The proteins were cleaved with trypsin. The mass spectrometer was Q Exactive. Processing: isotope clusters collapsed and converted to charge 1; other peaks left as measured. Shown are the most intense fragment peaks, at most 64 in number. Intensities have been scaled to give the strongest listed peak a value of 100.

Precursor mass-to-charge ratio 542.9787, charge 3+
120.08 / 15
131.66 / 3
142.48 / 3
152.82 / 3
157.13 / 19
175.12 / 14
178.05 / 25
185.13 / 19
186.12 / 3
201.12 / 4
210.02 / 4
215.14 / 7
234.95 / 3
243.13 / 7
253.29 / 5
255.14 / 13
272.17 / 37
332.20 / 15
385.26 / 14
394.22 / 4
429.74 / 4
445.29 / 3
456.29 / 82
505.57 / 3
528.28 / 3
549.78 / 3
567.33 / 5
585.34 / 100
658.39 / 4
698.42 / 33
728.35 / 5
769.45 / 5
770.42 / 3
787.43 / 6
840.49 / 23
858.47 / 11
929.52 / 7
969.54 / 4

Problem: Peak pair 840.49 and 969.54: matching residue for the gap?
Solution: They sit 129.05 apart, and that matches glutamate (E) (residue mass 129.04).

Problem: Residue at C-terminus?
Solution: Arginine, R.

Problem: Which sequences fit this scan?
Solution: LAFLNVEAALEAIPR [99%]

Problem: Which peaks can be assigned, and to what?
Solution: 120.08 is imm(F); 157.13 is a2; 175.12 is y1; 185.13 is b2; 215.14 is int LE-CO; 243.13 is int LE; 255.14 is y2-NH3; 272.17 is y2; 332.20 is b3; 385.26 is y3; 445.29 is b4; 456.29 is y4; 567.33 is y5-H2O; 585.34 is y5; 658.39 is b6; 698.42 is y6; 770.42 is b7-NH3; 787.43 is b7; 840.49 is y8; 858.47 is b8; 969.54 is y9